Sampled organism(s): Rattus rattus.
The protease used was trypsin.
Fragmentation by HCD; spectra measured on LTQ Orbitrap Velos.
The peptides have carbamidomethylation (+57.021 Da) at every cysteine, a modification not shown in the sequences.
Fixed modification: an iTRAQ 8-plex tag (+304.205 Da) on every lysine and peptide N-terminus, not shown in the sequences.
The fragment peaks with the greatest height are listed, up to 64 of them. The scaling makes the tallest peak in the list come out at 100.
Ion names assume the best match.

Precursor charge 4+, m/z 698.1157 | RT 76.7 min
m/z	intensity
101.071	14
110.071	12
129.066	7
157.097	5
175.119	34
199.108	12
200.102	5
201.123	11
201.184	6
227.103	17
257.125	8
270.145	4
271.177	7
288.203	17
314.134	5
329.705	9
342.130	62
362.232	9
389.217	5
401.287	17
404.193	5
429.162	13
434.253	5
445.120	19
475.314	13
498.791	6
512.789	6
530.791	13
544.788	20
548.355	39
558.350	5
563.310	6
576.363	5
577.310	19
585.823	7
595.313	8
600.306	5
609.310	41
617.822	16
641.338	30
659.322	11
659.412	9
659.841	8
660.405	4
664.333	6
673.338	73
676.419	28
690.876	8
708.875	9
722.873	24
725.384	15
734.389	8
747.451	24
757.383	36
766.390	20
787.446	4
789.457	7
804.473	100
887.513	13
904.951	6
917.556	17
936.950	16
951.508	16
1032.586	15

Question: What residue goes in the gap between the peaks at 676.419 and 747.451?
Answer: Observed 71.032, residue mass 71.037, matched to alanine (A).

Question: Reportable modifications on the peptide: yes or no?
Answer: Yes, it bears oxidation on M4.

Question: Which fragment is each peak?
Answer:
101.071	immonium Q
110.071	immonium H
129.066	GA internal
175.119	y1
199.108	PE-CO internal
200.102	AQ internal
227.103	PE internal
257.125	GAQ internal
271.177	y2-NH3
288.203	y2
314.134	SPE internal
342.130	PED internal
362.232	b1
389.217	QFL internal
401.287	y3
404.193	GAQF internal
429.162	SPED internal
475.314	b2
544.788	b7++
548.355	y4
558.350	b3-H2O
576.363	b3
600.306	b8-H2O++
609.310	b8++
664.333	b9-H2O++
673.338	b9++
676.419	y5
722.873	b10++
747.451	y6
757.383	b11-H2O++
766.390	b11++
787.446	y7-NH3
804.473	y7
887.513	b6-CH4SO
917.556	y8
936.950	b14++
951.508	b6
1032.586	y9

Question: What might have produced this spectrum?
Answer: GLTM[Oxidation]LDHEQVSPEDLGAQFLIR
Certainty: 99%
Runners-up: none found